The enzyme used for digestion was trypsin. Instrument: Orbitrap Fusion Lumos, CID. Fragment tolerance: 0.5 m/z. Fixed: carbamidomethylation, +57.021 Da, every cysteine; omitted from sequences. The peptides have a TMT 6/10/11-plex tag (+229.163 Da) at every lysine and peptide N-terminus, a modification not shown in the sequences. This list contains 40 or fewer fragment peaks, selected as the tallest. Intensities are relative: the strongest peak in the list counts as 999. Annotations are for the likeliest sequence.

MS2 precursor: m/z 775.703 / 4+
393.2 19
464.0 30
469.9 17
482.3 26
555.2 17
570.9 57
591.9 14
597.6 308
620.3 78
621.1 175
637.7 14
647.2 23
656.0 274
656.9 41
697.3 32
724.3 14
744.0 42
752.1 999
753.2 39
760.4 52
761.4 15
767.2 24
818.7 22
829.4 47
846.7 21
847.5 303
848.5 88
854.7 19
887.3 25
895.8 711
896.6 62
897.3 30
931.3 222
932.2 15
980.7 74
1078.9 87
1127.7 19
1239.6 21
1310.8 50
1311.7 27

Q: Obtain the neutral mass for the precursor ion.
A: Take the m/z, subtract 1.00728, multiply what remains by 4, and you get 3098.783 Da.

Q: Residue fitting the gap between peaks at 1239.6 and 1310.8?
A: Gap: 71.2 | Match: alanine (A) | Residue mass: 71.0

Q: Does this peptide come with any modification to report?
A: No modifications to list.

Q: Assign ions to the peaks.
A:
  818.7 y13++
  895.8 y15++
  597.6 y15+++
  621.1 y16+++
  980.7 y17++
  1078.9 y19++
  752.1 y20+++
  760.4 b5
  847.5 b6
  1239.6 b10
  1310.8 b11
  656.0 b11++
  829.4 b6-H2O
  931.3 y16++ or b17-H2O++
  761.4 b5 isotope
  848.5 b6 isotope
  1311.7 b11 isotope

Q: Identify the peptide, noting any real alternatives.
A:
  SLQTTSPPVVAPGNENGLAVPVPLRK, probability 0.99

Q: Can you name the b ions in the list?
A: b5, b6, b10 and b11.

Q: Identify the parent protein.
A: Serine/threonine-protein kinase 10 (STK10, O94804), residues 387 to 412.

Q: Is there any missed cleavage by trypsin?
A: Yes, 1: after R25.

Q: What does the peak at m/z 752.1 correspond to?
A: The m/z 752.1 peak is y20+++, meaning the last 20 residues (PPVVAPGNENGLAVPVPLRK), charge 3+.